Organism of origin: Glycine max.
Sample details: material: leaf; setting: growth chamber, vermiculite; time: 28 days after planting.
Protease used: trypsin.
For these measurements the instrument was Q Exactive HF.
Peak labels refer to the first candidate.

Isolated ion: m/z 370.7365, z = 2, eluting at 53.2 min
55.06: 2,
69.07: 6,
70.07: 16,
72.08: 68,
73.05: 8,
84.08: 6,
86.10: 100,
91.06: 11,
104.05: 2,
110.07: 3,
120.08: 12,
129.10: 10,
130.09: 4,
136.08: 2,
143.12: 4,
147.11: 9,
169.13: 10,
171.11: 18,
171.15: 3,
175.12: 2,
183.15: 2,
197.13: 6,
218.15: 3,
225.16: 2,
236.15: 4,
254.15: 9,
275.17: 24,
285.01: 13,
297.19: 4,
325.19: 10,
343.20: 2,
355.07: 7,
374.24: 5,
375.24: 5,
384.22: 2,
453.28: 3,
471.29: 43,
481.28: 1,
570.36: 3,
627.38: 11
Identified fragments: imm L/I (86.10); imm V (72.08); y5 (471.29); y3 (275.17); b2 (171.11); imm P (70.07); y7 (627.38); y1-H2O (129.10); int. VP-CO (169.13); int. PVGA (325.19); y1 (147.11); int. GVP (254.15); int. VP (197.13); imm K-NH3 (84.08); y4 (374.24); y5^2+ (236.15); a2 (143.12); y1-NH3 (130.09); y2 (218.15); y6 (570.36)
Ranked matches:
- IGVPVGAK, 99%
Calculated monoisotopic mass: 739.4592 Da
Precursor error: -1.0 ppm
Backbone bonds with an ion: 7 of 7
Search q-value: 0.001
Observed mass: 739.458 Da
Stretches of unproven order: none